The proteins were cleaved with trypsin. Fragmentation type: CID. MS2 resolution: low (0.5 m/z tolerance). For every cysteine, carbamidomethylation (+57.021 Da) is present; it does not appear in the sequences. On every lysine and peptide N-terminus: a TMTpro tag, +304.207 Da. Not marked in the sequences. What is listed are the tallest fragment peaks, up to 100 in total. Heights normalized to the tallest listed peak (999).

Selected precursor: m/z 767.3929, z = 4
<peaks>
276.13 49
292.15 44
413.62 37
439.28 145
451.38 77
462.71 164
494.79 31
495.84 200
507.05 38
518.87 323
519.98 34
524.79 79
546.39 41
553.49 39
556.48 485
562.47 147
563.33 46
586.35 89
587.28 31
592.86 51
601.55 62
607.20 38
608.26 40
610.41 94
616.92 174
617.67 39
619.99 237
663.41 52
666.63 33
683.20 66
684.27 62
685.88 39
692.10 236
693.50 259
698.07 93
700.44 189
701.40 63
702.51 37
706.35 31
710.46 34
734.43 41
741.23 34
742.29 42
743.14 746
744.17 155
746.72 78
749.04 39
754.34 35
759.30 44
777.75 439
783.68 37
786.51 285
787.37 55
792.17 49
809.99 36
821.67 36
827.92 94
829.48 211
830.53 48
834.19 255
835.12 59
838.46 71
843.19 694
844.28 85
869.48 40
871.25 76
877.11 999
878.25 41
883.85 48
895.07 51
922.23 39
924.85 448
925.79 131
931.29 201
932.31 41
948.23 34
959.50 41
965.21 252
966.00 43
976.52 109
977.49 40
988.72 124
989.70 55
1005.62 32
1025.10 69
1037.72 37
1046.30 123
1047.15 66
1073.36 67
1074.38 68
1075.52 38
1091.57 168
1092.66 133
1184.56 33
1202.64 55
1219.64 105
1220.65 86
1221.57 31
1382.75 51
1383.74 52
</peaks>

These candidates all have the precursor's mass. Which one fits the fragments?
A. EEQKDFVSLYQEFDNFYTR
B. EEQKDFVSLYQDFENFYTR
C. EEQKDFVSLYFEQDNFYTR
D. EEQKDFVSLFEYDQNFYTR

Choose B, EEQKDFVSLYQDFENFYTR.

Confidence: 99%
Assigned peaks: 276.13 y2; 439.28 y3; 562.47 b4++; 586.35 y4; 587.28 y4 13C; 610.41 y9++; 619.99 b5++; 663.41 a3; 692.10 y10++; 693.50 b6++; 700.44 y5; 701.40 y5 13C; 743.14 b7++; 786.51 b8++; 792.17 y12++; 829.48 y6; 830.53 y6 13C; 834.19 b9-H2O++; 843.19 b9++; 924.85 b10++; 976.52 y7; 977.49 y7 13C; 988.72 b11++; 1046.30 b12++; 1091.57 y8; 1092.66 y8 13C; 1219.64 y9; 1220.65 y9 13C; 1382.75 y10; 1383.74 y10 13C